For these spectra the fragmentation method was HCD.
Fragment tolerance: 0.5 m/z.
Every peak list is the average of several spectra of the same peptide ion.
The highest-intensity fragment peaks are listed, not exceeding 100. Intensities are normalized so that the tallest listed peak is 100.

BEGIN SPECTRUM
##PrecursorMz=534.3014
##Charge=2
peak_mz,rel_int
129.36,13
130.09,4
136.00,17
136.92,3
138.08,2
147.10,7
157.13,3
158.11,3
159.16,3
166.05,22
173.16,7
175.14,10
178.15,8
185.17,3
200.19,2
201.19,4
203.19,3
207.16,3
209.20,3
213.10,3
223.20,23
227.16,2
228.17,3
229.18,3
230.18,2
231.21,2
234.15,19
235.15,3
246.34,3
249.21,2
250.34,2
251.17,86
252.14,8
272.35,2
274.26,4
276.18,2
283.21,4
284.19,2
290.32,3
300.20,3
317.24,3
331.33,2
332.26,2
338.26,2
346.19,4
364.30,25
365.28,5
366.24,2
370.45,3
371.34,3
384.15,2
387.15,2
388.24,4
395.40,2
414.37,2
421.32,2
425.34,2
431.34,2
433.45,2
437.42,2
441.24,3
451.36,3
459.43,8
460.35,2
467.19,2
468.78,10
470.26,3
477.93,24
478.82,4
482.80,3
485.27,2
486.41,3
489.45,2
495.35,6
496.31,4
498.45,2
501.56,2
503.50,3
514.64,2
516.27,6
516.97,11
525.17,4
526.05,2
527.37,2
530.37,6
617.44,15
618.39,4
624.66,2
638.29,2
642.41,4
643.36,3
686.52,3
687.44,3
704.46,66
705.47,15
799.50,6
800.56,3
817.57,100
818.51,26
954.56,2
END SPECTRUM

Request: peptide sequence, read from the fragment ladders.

Taking the precursor at m/z 534.3014 with its charge of 2+, we get a neutral mass of 1066.588 Da.

y-ion ladder, read starting at the C-terminus, from H2O plus a proton (19.018):
y1 175.14: +156.12 = R
y3 317.24: +142.10 = tentatively A + A
y4 388.24: +71.00 = A
y5 459.43: +71.19 = A
y6 530.37: +70.94 = A
y7 617.44: +87.07 = S
y8 704.46: +87.02 = S
y9 817.57: +113.11 = L/I
y10 954.56: +136.99 = H
The whole peptide (MH+) lies 113.04 above the last y ion, matching L/I

Series: b; read from: N-terminus; start: a proton (1.007):
b2 251.17: +250.16 = possibly C + F, or C + M(+15.99), or H + L/I, or S + Y
b3 364.30: +113.13 = L/I
b4 451.36: +87.06 = S

So far the sequence reads LHLSSAAA(142.10 Da)R, with masses in place of the unread parts. L = Leu or Ile.

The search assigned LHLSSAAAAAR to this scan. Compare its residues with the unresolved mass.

142.10 Da is AA, whose residues add up to 142.074.
Its calculated mass is 1066.588 Da, and the precursor gives 1066.588.

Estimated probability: 0.99
Marked peaks:
157.13 → y1-18
175.14 → y1
223.20 → a2
228.17 → y2-18
229.18 → y2-17
234.15 → b2-17
251.17 → b2
317.24 → y3
364.30 → b3
365.28 → b3 isotope
388.24 → y4
451.36 → b4
459.43 → y5
460.35 → y5 isotope
468.78 → y10-18^2
477.93 → y10^2
530.37 → y6
617.44 → y7
618.39 → y7 isotope
704.46 → y8
705.47 → y8 isotope
799.50 → y9-18
817.57 → y9
818.51 → y9 isotope
954.56 → y10